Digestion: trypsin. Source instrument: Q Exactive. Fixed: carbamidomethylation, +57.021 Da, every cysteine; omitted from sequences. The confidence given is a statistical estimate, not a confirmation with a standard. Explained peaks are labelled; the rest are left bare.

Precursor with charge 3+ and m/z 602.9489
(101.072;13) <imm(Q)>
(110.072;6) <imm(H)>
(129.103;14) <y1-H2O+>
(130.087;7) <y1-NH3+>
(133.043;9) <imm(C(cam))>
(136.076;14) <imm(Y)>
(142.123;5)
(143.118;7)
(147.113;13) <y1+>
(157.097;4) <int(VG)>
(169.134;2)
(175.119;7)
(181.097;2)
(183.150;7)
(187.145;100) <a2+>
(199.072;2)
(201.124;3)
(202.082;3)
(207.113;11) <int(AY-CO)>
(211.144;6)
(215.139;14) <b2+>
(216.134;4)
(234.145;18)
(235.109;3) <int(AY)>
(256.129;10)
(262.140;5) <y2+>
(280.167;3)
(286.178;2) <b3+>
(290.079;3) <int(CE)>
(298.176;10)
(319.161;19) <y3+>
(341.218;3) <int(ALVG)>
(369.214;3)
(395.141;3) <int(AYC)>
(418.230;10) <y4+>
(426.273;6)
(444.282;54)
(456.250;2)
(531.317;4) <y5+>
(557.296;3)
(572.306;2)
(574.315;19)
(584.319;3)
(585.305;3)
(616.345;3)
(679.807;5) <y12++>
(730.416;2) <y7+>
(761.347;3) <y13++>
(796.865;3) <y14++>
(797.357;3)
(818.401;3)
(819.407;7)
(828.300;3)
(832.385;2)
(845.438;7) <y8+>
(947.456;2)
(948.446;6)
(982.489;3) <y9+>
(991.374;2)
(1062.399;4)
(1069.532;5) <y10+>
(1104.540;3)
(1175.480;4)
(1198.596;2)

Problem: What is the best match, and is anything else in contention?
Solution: TIAYCESHDQALVGDK (99%)

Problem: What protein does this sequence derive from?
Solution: 1,4-alpha-glucan-branching enzyme (NCU05429, V5IQZ6), residues 475 to 490.